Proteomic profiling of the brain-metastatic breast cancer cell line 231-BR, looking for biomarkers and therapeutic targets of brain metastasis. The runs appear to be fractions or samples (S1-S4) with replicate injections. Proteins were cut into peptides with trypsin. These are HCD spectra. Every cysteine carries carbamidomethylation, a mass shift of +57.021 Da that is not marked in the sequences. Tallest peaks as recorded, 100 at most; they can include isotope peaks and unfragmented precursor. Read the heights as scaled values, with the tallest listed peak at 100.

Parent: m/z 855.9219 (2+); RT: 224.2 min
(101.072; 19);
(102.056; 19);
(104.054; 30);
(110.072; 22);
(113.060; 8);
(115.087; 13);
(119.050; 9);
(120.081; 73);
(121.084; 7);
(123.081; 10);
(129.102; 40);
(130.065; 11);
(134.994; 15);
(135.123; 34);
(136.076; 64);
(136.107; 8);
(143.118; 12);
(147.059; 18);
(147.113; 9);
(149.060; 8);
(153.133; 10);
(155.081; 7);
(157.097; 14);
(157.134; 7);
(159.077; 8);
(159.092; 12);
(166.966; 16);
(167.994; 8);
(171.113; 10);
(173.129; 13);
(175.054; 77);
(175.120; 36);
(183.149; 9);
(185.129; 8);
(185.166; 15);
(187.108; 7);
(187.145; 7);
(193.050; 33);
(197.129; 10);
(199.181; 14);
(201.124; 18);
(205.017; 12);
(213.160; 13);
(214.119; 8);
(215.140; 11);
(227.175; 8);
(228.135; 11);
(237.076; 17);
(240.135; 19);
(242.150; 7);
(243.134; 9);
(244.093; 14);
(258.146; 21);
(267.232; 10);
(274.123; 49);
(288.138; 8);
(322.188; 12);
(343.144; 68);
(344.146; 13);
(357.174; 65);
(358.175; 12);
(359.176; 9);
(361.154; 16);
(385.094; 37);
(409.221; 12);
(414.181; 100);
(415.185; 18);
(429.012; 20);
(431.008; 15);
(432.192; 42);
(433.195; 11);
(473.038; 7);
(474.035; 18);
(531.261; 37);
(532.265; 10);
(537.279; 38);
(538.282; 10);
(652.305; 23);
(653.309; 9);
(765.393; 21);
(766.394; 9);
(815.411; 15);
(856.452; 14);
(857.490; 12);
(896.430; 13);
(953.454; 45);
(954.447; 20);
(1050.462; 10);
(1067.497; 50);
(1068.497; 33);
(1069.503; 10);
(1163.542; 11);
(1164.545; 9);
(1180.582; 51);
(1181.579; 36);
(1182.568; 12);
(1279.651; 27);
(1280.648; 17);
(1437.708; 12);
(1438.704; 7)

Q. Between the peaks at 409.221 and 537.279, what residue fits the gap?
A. The two peaks differ by 128.058; this matches glutamine (Q), residue mass 128.059.

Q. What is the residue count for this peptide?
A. Peptide length = 15 residues.

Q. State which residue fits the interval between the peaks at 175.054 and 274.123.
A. The gap comes to 99.069. The residue that fits is valine (V), residue mass 99.068.

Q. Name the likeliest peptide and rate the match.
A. [Carbamyl]-MVSAVLNGMLDQSFR, 0.99

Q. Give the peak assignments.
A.
101.072: immonium Q
104.054: immonium M
120.081: immonium F
121.084: immonium F iso1
143.118: int(AV-CO)
147.059: a1
159.077: int(SA)
171.113: int(AV)
175.054: b1
175.120: y1
185.166: int(VL-CO)
187.108: int(VS)
213.160: int(VL)
228.135: int(LN)
240.135: int(VSA-H2O)
244.093: int(DQ)
258.146: int(VSA)
274.123: b2
322.188: y2
343.144: b3-H2O
344.146: b3-H2O iso1
361.154: b3
409.221: y3
414.181: b4-H2O
415.185: b4-H2O iso1
432.192: b4
433.195: b4 iso1
531.261: b5
532.265: b5 iso1
537.279: y4
538.282: y4 iso1
652.305: y5
653.309: y5 iso1
765.393: y6
766.394: y6 iso1
815.411: b8
896.430: y7
953.454: y8
1050.462: y9-NH3
1067.497: y9
1068.497: y9 iso1
1069.503: y9 iso2
1180.582: y10
1181.579: y10 iso1
1279.651: y11
1280.648: y11 iso1
1437.708: y13
1438.704: y13 iso1

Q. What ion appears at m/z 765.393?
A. Identity of m/z 765.393: y6 - the last 6 residues (LDQSFR), charge 1+.

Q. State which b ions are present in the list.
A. b1, b2, b3, b4, b5 and b8.